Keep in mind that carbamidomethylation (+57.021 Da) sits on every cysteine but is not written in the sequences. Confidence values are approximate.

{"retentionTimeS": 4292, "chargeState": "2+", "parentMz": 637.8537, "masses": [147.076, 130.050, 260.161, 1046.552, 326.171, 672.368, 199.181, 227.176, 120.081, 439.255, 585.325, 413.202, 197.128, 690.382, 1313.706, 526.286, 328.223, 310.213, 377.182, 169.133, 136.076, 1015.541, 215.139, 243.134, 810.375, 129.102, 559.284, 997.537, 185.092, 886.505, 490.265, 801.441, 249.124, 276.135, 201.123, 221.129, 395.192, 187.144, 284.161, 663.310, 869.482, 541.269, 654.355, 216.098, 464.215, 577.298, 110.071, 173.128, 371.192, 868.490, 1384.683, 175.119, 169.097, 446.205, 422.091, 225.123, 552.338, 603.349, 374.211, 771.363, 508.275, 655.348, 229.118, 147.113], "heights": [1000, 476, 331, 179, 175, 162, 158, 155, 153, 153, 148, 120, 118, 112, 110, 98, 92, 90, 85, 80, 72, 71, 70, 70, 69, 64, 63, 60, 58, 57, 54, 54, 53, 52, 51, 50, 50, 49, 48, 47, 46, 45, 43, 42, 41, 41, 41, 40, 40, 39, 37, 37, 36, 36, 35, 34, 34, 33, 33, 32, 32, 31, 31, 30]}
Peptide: LLTFQSPVELQ (prob. 99%)
Molecular formula: C59H95N13O18 | Precursor mass error: +0.8 ppm | Explained intensity: 74% | Bonds covered: 7 of 10 | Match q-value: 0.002 | Precursor neutral mass: 1273.693 Da | Cleavage: one end was not made by the enzyme
Matched peaks:
- y1, 147.08
- y2, 260.16
- y5, 585.33
- b2, 227.18
- b3, 328.22
- b5, 603.35
- b6, 690.38
- b8, 886.51
- b9, 1015.54
- y1-NH3, 130.05
- y2-NH3, 243.13
- y3-H2O, 371.19
- b3-H2O, 310.21
- b8-H2O, 868.49
- b8-NH3, 869.48
- b9-H2O, 997.54
- a2, 199.18
- PV-CO internal, 169.13
- SP internal, 185.09
- LT-CO internal, 187.14
- PV internal, 197.13
- VE-CO internal, 201.12
- LT internal, 215.14
- QS internal, 216.10
- TF-CO internal, 221.13
- VE internal, 229.12
- TF internal, 249.12
- FQ internal, 276.14
- SPV internal, 284.16
- PVE internal, 326.17
- TFQ internal, 377.18
- SPVE internal, 413.20
- PVEL internal, 439.26
- TFQS internal, 464.22
- LTFQ internal, 490.27
- imm(F), 120.08

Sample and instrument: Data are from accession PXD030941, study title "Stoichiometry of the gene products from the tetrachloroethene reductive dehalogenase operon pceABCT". Cell-free extracts and soluble and membrane fractions from cultures grown on H2 with tetrachloroethene were analysed by discovery shotgun proteomics. These runs guided peptide selection for a targeted, heavy-peptide quantification. Protease used: trypsin. The instrument used was Orbitrap Exploris 480.